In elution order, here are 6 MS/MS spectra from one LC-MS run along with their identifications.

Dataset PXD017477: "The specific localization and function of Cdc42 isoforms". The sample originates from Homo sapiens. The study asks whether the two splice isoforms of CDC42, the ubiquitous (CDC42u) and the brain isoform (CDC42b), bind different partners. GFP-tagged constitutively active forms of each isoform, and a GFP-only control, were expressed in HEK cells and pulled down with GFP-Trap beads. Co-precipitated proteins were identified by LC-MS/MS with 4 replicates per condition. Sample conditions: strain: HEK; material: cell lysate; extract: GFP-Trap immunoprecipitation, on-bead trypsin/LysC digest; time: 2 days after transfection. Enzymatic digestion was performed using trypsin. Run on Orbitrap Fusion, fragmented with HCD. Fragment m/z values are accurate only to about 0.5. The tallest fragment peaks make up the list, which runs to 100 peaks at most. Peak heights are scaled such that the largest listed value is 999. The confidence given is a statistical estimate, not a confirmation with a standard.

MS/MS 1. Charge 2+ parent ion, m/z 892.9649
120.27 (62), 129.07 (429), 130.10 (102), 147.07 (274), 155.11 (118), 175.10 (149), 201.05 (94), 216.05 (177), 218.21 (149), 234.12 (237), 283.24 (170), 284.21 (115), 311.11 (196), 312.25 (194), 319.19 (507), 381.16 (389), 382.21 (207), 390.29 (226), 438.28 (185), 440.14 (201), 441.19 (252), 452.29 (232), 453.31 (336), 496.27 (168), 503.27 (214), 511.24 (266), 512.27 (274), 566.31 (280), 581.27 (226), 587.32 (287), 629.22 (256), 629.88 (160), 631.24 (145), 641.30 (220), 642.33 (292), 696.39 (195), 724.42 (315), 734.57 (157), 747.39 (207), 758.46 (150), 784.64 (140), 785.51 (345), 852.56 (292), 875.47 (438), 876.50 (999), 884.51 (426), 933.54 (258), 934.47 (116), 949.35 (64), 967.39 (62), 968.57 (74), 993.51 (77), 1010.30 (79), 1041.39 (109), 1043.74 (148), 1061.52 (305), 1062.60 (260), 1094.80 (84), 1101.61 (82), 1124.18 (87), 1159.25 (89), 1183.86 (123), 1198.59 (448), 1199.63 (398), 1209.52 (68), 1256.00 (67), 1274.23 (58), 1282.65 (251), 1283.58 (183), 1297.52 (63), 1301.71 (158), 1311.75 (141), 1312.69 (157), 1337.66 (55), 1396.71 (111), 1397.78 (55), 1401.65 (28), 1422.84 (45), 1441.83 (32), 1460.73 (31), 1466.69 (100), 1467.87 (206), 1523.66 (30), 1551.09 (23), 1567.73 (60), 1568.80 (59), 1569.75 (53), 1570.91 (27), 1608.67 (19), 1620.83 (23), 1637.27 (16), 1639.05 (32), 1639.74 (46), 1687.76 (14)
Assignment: SKEELHQDCLVLATAK (confidence 90%)
Identified fragments: 129.07 -> y1-H2O; 147.07 -> y1; 201.05 -> y2-NH3; 216.05 -> b2; 218.21 -> y2; 319.19 -> y3; 390.29 -> y4; 503.27 -> y5; 587.32 -> b5; 696.39 -> a6; 724.42 -> b6; 784.64 -> b14^2; 785.51 -> y14^2; 852.56 -> b7; 933.54 -> y9; 934.47 -> y9 iso1; 949.35 -> b8-H2O; 967.39 -> b8; 1061.52 -> y10; 1062.60 -> y10 iso1; 1198.59 -> y11; 1199.63 -> y11 iso1; 1282.65 -> b11; 1283.58 -> b11 iso1; 1311.75 -> y12; 1422.84 -> y13-H2O; 1466.69 -> b13; 1567.73 -> b14; 1568.80 -> b14 iso1; 1620.83 -> b15-H2O

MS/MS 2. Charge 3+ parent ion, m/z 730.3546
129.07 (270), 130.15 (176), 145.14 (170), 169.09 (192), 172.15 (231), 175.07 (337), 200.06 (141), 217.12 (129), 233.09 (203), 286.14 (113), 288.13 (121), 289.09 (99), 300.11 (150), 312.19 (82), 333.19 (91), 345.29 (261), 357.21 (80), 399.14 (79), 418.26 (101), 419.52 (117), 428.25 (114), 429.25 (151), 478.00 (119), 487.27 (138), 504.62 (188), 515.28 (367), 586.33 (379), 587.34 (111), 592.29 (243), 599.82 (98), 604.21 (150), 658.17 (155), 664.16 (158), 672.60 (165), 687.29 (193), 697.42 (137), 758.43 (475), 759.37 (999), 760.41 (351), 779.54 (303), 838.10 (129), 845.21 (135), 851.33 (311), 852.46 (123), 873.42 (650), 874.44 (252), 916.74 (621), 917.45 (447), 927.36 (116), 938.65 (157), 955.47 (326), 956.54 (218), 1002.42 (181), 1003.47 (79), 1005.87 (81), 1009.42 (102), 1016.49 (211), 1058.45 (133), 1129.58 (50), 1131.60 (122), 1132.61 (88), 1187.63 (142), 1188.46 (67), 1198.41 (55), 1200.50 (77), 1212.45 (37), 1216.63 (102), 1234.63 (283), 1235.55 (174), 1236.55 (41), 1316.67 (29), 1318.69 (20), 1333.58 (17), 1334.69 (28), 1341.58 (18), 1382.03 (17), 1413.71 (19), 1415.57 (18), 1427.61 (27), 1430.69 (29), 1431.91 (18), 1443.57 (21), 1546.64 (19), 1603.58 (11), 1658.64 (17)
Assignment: KGVSQTGTPVCEEDGDAGLGIR (confidence 90%)
Identified fragments: 169.09 -> b2-NH3; 175.07 -> y1; 288.13 -> y2; 345.29 -> y3; 515.28 -> y5; 586.33 -> y6; 587.34 -> y6 iso1; 758.43 -> y8; 759.37 -> b8; 760.41 -> b8 iso1; 838.10 -> b17^2; 845.21 -> y17^2; 873.42 -> y9; 874.44 -> y9 iso1; 955.47 -> b10; 956.54 -> b10 iso1; 1002.42 -> y10; 1003.47 -> y10 iso1; 1058.45 -> b11; 1131.60 -> y11; 1132.61 -> y11 iso1; 1187.63 -> b12; 1188.46 -> b12 iso1; 1234.63 -> y12; 1235.55 -> y12 iso1; 1316.67 -> b13; 1333.58 -> y13; 1430.69 -> y14; 1603.58 -> b16

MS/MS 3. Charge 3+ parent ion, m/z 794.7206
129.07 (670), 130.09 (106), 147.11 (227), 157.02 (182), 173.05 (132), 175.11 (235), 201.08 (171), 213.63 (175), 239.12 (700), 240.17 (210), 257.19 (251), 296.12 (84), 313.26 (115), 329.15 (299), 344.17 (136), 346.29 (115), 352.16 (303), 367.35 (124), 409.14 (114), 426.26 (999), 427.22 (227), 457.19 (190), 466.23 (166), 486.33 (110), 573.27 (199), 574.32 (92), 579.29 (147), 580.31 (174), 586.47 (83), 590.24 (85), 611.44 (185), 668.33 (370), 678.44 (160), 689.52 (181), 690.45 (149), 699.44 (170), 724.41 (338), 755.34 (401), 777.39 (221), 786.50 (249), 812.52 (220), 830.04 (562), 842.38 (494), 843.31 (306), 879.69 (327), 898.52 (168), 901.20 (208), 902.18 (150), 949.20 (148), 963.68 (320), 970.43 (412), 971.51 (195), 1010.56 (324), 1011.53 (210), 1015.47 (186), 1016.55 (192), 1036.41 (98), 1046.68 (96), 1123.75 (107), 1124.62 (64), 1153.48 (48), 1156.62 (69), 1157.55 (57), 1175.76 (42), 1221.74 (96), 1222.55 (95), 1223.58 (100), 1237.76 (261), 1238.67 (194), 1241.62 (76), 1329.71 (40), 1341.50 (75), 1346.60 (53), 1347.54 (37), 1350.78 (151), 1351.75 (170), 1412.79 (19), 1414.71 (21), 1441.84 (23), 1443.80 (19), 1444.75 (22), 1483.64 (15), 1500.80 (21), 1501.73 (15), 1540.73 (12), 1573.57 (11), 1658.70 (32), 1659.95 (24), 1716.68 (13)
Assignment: SLQQPGLPSQSCSVQSSGGQPPGR (confidence 90%)
Identified fragments: 157.02 -> y1-H2O; 173.05 -> a2; 175.11 -> y1; 201.08 -> b2; 213.63 -> y4^2; 329.15 -> y3 or b3; 409.14 -> y4-NH3; 426.26 -> y4; 427.22 -> y4 iso1; 457.19 -> b4; 579.29 -> y12^2; 668.33 -> y7; 724.41 -> b7; 755.34 -> y8; 830.04 -> y17^2; 842.38 -> y9; 843.31 -> y9 iso1; 963.68 -> y20^2; 970.43 -> y10; 971.51 -> y10 iso1; 1036.41 -> b10; 1156.62 -> y12; 1157.55 -> y12 iso1; 1241.62 -> y13-H2O; 1329.71 -> y14-NH3; 1346.60 -> y14; 1347.54 -> y14 iso1; 1412.79 -> b14; 1540.73 -> b15; 1658.70 -> y17

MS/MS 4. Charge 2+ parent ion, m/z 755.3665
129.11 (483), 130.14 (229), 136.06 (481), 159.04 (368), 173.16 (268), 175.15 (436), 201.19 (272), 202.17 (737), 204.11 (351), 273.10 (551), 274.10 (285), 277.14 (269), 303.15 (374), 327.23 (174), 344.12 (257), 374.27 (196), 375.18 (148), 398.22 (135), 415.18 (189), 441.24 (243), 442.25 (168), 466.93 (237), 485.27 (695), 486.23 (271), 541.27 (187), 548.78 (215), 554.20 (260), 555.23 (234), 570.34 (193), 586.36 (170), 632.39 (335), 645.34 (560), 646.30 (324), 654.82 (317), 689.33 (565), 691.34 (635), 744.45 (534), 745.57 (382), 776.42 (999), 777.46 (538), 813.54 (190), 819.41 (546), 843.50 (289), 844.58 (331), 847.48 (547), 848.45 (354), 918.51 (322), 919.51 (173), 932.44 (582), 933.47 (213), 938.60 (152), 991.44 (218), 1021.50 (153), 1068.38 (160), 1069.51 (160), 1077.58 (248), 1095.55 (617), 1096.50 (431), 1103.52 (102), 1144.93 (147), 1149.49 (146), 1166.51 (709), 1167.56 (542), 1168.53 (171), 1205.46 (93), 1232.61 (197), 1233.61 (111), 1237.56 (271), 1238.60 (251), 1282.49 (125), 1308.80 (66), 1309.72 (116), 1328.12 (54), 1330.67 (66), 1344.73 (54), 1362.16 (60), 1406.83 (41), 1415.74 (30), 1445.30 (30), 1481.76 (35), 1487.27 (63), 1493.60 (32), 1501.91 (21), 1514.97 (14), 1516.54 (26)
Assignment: SNAAAYLQHLCYR (confidence 90%)
Identified fragments: 136.06 -> Imm-Y; 175.15 -> y1; 202.17 -> b2; 273.10 -> b3; 327.23 -> b4-NH3; 344.12 -> b4; 398.22 -> b5-NH3; 415.18 -> b5; 441.24 -> y3; 466.93 -> y7^2; 554.20 -> y4; 654.82 -> y11^2; 691.34 -> y5 or b7; 819.41 -> y6; 932.44 -> y7; 933.47 -> y7 iso1; 1077.58 -> y8-H2O; 1095.55 -> y8; 1096.50 -> y8 iso1; 1149.49 -> y9-NH3; 1166.51 -> y9; 1167.56 -> y9 iso1; 1237.56 -> y10; 1238.60 -> y10 iso1; 1308.80 -> y11

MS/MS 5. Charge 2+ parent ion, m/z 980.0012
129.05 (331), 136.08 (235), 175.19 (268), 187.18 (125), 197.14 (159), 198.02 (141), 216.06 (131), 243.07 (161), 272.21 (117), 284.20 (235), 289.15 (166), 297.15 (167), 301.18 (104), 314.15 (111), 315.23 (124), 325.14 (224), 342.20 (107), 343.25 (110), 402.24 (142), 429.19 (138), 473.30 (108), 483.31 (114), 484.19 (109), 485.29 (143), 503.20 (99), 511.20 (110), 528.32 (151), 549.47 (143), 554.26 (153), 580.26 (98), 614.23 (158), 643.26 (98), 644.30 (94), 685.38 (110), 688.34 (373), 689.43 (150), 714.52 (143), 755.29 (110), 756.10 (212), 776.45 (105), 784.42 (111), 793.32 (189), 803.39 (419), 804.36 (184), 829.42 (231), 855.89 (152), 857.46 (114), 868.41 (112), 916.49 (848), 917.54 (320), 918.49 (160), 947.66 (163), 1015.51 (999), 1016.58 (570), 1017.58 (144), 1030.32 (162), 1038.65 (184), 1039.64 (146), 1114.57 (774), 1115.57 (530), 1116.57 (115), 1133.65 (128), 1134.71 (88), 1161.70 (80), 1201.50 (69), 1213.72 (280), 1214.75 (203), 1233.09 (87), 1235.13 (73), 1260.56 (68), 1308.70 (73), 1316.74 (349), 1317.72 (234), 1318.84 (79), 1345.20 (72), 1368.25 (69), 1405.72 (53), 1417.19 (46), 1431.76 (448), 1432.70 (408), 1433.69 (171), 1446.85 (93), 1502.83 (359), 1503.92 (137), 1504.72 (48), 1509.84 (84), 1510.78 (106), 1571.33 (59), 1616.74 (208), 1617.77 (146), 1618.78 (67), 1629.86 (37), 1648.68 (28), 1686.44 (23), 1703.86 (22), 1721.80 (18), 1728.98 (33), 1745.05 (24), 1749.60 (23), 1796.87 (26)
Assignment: LTQNADCVVVLDNTALNR (confidence 90%)
Identified fragments: 175.19 -> y1; 187.18 -> a2; 197.14 -> b2-H2O; 272.21 -> y2-NH3; 289.15 -> y2; 315.23 -> a3; 325.14 -> b3-H2O; 343.25 -> b3; 402.24 -> y3; 429.19 -> a4; 473.30 -> y4; 511.20 -> b5-NH3; 528.32 -> b5; 643.26 -> b6; 688.34 -> y6; 689.43 -> y6 iso1; 803.39 -> y7; 804.36 -> y7 iso1; 916.49 -> y8; 917.54 -> y8 iso1; 1015.51 -> y9; 1016.58 -> y9 iso1; 1114.57 -> y10; 1115.57 -> y10 iso1; 1213.72 -> y11; 1214.75 -> y11 iso1; 1316.74 -> y12; 1317.72 -> y12 iso1; 1431.76 -> y13; 1432.70 -> y13 iso1; 1502.83 -> y14; 1503.92 -> y14 iso1; 1616.74 -> y15; 1617.77 -> y15 iso1; 1745.05 -> y16

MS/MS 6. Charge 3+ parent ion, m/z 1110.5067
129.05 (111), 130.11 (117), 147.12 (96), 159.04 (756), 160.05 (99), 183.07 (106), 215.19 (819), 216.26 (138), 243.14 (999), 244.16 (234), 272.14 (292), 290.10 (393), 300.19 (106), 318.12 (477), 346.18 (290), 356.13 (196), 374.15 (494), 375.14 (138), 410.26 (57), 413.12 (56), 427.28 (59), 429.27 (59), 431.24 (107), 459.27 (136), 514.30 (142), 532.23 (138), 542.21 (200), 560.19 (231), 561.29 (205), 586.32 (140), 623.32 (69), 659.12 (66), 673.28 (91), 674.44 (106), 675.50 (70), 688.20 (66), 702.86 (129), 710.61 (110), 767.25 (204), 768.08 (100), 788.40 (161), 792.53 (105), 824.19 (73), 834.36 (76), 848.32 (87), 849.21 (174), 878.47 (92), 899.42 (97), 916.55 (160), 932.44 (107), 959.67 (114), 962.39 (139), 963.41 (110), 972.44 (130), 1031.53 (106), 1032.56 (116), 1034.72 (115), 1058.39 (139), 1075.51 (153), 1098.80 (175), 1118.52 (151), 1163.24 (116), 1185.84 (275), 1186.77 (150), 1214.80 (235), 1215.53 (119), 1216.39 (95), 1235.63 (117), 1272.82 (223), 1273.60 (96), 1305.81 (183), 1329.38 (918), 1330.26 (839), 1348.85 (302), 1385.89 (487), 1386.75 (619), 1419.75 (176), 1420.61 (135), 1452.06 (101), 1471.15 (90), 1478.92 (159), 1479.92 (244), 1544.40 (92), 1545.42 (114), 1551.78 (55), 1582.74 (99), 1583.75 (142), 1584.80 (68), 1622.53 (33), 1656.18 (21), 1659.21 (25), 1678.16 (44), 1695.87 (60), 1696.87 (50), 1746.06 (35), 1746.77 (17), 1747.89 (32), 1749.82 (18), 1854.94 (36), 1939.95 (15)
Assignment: EIMWINDCEEEELLYDWSDKNTNIAQK (confidence 90%)
Identified fragments: 129.05 -> y1-H2O; 130.11 -> y1-NH3; 147.12 -> y1; 159.04 -> Imm-W; 215.19 -> a2; 243.14 -> b2; 346.18 -> y3; 356.13 -> b3-H2O; 374.15 -> b3; 375.14 -> b3 iso1; 459.27 -> y4; 532.23 -> a4; 542.21 -> b4-H2O; 560.19 -> b4; 673.28 -> b5; 674.44 -> y6; 710.61 -> y12^2; 788.40 -> y7; 848.32 -> y14^2 or y21^3; 899.42 -> y8-NH3; 916.55 -> y8; 1031.53 -> y9; 1098.80 -> y18^2; 1118.52 -> y10; 1163.24 -> y19^2; 1214.80 -> y20^2; 1329.38 -> y22^2; 1385.89 -> y23^2; 1419.75 -> y12; 1420.61 -> y12 iso1; 1478.92 -> y24^2; 1544.40 -> y25^2; 1582.74 -> y13; 1695.87 -> y14; 1696.87 -> y14 iso1; 1747.89 -> b14